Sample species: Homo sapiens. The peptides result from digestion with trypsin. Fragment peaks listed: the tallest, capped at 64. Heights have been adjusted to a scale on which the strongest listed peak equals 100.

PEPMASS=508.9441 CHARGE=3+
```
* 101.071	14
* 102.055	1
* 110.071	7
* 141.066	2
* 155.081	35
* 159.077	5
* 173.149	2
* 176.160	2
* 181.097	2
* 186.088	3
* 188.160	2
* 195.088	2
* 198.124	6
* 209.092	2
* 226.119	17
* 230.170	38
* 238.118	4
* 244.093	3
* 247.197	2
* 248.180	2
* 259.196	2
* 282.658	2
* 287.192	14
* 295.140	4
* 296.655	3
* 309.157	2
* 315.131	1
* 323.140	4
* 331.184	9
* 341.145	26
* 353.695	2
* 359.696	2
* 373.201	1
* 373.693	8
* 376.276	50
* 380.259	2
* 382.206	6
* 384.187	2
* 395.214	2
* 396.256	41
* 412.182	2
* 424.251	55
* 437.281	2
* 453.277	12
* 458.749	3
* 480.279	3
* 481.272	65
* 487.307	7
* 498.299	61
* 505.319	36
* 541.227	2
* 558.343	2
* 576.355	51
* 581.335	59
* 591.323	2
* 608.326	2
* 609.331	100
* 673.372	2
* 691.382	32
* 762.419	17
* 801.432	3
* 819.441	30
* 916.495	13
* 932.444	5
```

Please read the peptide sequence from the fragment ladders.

Since the precursor at m/z 508.9441 has charge 3+, its neutral mass is 1523.810 Da.

y-ion ladder, read starting at the C-terminus, from H2O plus a proton (19.018):
y1 376.276: +357.258 = K(+229.16)
y2 505.319: +129.043 = E
y3 576.355: +71.036 = A
y4 691.382: +115.027 = D
y5 762.419: +71.037 = A
y6 819.441: +57.022 = G
y7 916.495: +97.054 = P
From the final y ion to the full peptide (MH+): 608.32 = residues not identified by this step

In the b series, reading runs from the N-terminus and begins at a proton (1.007):
b1 287.192: +286.185 = G with the terminal +229.16
b2 424.251: +137.059 = H
b3 481.272: +57.021 = G
b4 609.331: +128.059 = Q

Record: peptide [TMT6plex]-GHGQPGADAEK[TMT6plex], matched; mass 1523.810 Da, calculated.

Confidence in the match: very high, 99%
Fragment matches: 101.071: imm Q, 102.055: imm E, 110.071: imm H, 155.081: int(PG), 186.088: int(GQ), 195.088: int(HG), 198.124: int(QP-CO), 226.119: int(QP), 230.170: cleaved tag, 244.093: int(GAD), 259.196: a1+, 287.192: b1+, 296.655: b4-NH3++, 315.131: int(GADA), 341.145: int(PGAD), 353.695: b5++, 373.201: b6-H2O++, 373.693: b6-NH3++, 376.276: y1+, 382.206: b6++, 396.256: a2+, 412.182: int(PGADA), 424.251: b2+, 453.277: a3+, 458.749: y7++, 481.272: b3+, 487.307: y2-H2O+, 505.319: y2+, 541.227: int(PGADAE), 558.343: y3-H2O+, 576.355: y3+, 581.335: a4+, 591.323: b4-H2O+, 609.331: b4+, 673.372: y4-H2O+, 691.382: y4+, 762.419: y5+, 801.432: y6-H2O+, 819.441: y6+, 916.495: y7+, 932.444: b8-NH3+